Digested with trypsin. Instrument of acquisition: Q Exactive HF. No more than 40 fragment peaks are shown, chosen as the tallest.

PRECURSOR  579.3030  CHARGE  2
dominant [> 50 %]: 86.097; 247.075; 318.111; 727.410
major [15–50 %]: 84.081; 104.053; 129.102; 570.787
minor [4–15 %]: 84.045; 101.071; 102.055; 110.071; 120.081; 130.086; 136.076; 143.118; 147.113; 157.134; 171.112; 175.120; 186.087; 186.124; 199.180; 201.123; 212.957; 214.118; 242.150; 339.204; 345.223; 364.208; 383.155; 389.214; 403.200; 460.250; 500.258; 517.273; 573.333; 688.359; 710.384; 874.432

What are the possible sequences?
MDALPIQNQK [confident]

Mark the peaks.
| m/z | ion |
|---|---|
| 84.045 | immonium Q-NH3 |
| 84.081 | immonium K-NH3 |
| 86.097 | immonium L/I |
| 101.071 | immonium Q |
| 104.053 | immonium M |
| 129.102 | y(1)-H2O |
| 130.086 | y(1)-NH3 |
| 147.113 | y(1) |
| 242.150 | internal-IQ |
| 247.075 | b(2) |
| 318.111 | b(3) |
| 339.204 | internal-PIQ |
| 364.208 | y(6)^2 |
| 389.214 | y(3) |
| 517.273 | y(4) |
| 570.787 | precursor-NH3^2 |
| 710.384 | y(6)-NH3 |
| 727.410 | y(6) |

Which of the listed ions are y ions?
y1, y3, y4 and y6.

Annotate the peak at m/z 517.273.
Peak m/z 517.273 -> y(4): the last 4 residues (QNQK), charge 1+.

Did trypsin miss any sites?
None.